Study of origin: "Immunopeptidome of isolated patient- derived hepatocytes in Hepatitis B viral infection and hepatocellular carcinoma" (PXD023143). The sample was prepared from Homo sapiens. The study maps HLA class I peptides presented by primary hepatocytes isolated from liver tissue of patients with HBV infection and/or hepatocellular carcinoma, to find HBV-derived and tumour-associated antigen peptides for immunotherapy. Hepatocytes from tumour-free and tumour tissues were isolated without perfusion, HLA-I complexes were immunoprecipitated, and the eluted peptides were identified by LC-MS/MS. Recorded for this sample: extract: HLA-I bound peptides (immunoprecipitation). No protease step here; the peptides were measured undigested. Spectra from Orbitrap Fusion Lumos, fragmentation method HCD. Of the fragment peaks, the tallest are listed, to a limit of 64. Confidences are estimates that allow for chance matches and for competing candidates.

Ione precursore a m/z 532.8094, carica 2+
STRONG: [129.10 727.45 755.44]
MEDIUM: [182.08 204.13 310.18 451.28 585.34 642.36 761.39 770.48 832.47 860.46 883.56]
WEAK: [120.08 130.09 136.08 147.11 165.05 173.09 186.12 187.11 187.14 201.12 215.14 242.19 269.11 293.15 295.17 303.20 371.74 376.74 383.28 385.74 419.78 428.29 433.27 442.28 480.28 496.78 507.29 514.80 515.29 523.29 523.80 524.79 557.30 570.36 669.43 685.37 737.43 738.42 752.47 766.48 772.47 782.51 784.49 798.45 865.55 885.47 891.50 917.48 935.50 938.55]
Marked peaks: imm(Y) (136.08), y1 (182.08), y2-NH3 (293.15), y2 (310.18), b3 (383.28), y4 (480.28), precursor-H2O++ (523.80), b5 (585.34), b6 (642.36), a7 (727.45), b7-H2O (737.43), b7-NH3 (738.42), b7 (755.44)
Suggested sequence: RIISDGLKY, high
Modifications: none
Elemental formula: C48H81N13O14
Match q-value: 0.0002
Organism: Homo sapiens
Observed mass: 1063.604 Da
Residues whose order the peaks leave open: R1-I3, S4-D5
Apparently also in the isolation window: KLKEAVTLY (2+), giving b2 (242.19), y2 (295.17), b5 (570.36), b6 (669.43), b7 (770.48), b8 (883.56)